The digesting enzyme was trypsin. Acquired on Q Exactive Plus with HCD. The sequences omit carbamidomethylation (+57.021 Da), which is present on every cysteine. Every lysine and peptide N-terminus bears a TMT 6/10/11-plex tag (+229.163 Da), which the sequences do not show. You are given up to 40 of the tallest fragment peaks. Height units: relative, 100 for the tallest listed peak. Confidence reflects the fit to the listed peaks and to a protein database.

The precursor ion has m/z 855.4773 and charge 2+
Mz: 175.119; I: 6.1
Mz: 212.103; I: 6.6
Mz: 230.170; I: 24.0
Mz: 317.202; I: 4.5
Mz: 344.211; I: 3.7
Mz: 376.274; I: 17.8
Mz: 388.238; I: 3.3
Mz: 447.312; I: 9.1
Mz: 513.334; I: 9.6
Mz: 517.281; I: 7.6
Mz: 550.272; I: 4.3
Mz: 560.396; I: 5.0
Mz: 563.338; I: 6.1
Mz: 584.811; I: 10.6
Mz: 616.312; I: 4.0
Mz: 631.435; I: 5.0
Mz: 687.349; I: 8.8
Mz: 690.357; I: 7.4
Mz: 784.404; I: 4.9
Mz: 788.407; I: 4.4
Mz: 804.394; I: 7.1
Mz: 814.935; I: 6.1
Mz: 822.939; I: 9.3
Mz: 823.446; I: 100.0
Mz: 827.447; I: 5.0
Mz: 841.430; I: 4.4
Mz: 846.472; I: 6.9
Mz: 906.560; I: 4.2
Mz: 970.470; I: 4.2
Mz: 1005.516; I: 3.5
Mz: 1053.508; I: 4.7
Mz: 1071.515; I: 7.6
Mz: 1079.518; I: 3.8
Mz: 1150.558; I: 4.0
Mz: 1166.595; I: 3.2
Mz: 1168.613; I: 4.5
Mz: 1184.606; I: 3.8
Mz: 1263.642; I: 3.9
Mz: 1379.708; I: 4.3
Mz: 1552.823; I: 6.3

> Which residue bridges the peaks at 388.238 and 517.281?
Gap of 129.043 observed, consistent with residue mass 129.043 for glutamate (E).

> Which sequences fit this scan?
SAESAEFQALAK, 99%

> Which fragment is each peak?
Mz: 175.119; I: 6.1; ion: ?
Mz: 212.103; I: 6.6; ion: ?
Mz: 230.170; I: 24.0; ion: intact tag
Mz: 317.202; I: 4.5; ion: b1
Mz: 344.211; I: 3.7; ion: ?
Mz: 376.274; I: 17.8; ion: y1
Mz: 388.238; I: 3.3; ion: b2
Mz: 447.312; I: 9.1; ion: y2
Mz: 513.334; I: 9.6; ion: ?
Mz: 517.281; I: 7.6; ion: b3
Mz: 550.272; I: 4.3; ion: ?
Mz: 560.396; I: 5.0; ion: y3
Mz: 563.338; I: 6.1; ion: ?
Mz: 584.811; I: 10.6; ion: ?
Mz: 616.312; I: 4.0; ion: ?
Mz: 631.435; I: 5.0; ion: y4
Mz: 687.349; I: 8.8; ion: ?
Mz: 690.357; I: 7.4; ion: ?
Mz: 784.404; I: 4.9; ion: ?
Mz: 788.407; I: 4.4; ion: ?
Mz: 804.394; I: 7.1; ion: b6
Mz: 814.935; I: 6.1; ion: ?
Mz: 822.939; I: 9.3; ion: ?
Mz: 823.446; I: 100.0; ion: ?
Mz: 827.447; I: 5.0; ion: ?
Mz: 841.430; I: 4.4; ion: ?
Mz: 846.472; I: 6.9; ion: parent-H2O++
Mz: 906.560; I: 4.2; ion: y6
Mz: 970.470; I: 4.2; ion: ?
Mz: 1005.516; I: 3.5; ion: ?
Mz: 1053.508; I: 4.7; ion: ?
Mz: 1071.515; I: 7.6; ion: ?
Mz: 1079.518; I: 3.8; ion: b8
Mz: 1150.558; I: 4.0; ion: b9
Mz: 1166.595; I: 3.2; ion: ?
Mz: 1168.613; I: 4.5; ion: ?
Mz: 1184.606; I: 3.8; ion: ?
Mz: 1263.642; I: 3.9; ion: b10
Mz: 1379.708; I: 4.3; ion: ?
Mz: 1552.823; I: 6.3; ion: ?